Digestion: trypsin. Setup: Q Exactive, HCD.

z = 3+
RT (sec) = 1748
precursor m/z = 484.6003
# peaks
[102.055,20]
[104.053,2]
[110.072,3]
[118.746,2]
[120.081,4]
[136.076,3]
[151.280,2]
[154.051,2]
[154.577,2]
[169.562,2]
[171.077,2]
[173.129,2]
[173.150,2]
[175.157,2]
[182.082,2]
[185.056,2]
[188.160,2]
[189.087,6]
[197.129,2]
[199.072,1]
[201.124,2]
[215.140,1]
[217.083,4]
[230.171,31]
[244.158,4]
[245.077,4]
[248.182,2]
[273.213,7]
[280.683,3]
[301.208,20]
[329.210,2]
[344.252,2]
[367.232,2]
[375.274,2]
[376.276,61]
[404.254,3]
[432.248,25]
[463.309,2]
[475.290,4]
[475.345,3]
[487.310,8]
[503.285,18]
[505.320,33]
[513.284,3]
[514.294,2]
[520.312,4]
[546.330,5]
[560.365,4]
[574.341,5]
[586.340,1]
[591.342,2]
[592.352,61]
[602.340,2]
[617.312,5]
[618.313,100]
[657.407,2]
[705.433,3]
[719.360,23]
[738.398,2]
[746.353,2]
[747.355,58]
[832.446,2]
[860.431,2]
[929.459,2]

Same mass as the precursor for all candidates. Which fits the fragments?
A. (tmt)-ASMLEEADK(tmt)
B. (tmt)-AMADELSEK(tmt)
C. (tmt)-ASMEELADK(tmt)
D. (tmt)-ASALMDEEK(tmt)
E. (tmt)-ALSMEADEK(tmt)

B.

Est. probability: 99%
Ions assigned: 376.276 is y1; 505.320 is y2; 592.352 is y3; 705.433 is y4; 301.208 is b1; 432.248 is b2; 503.285 is b3; 618.313 is b4; 747.355 is b5; 487.310 is y2-H2O; 244.158 is y2-H2O++; 574.341 is y3-H2O; 929.459 is b7-H2O; 273.213 is a1; 404.254 is a2; 475.290 is a3; 719.360 is a5; 173.129 is int. LS-CO; 189.087 is int. SE-CO; 199.072 is int. SE-H2O; 201.124 is int. LS; 217.083 is int. SE; 245.077 is int. DE; 102.055 is imm(E); 104.053 is imm(M); 230.171 is cleaved tag